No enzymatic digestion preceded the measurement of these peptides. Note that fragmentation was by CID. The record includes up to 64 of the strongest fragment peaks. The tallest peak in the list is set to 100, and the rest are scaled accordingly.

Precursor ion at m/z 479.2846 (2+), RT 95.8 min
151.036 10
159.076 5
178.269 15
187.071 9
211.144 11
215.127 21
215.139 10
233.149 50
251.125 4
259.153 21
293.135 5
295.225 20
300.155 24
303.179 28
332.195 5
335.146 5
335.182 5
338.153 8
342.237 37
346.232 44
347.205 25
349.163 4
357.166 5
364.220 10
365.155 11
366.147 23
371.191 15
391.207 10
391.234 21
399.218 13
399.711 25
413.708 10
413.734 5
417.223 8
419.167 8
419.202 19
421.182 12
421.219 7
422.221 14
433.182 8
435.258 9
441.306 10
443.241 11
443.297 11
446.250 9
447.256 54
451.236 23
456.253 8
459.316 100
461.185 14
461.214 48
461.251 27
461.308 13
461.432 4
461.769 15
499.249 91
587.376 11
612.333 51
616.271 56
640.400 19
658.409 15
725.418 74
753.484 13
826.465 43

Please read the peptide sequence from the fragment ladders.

The neutral mass is 956.555 Da for the 2+ precursor at m/z 479.2846.

y series, C-terminal end first, starting from the mass of water plus a proton (19.018):
y2 233.149: +214.131 = a gap that could be L/I + T
y3 346.232: +113.083 = L/I
y4 459.316: +113.084 = L/I
y5 587.376: +128.060 = Q
y6 658.409: +71.033 = A
Difference between MH+ and the last y ion: 299.15 = a gap that could be L/I + W

b-ion ladder, read starting at the N-terminus, from a single proton (1.007):
b? 187.071: +186.064 = a gap that could be W, or A + D, or E + G
b? 300.155: +113.084 = L/I
b? 371.191: +71.036 = A
b? 499.249: +128.058 = Q
b? 612.333: +113.084 = L/I
b? 725.418: +113.085 = L/I
b? 826.465: +101.047 = T
Delta (MH+ - H2O - last b): 113.09 = L/I

From these steps alone: <gap 186.064>LAQLLTL. L is written for L/I.

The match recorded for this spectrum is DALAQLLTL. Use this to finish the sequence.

186.064 Da is DA, whose residues add up to 186.064.
The peptide's calculated mass is 956.554 Da.

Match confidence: almost certain
Peaks accounted for:
a2+	159.076
b2+	187.071
y2-H2O+	215.139
y2+	233.149
b3+	300.155
y3+	346.232
b4+	371.191
y4-H2O+	441.306
y4+	459.316
b5+	499.249
y5+	587.376
b6+	612.333
y6-H2O+	640.400
y6+	658.409
b7+	725.418
y7-H2O+	753.484
b8+	826.465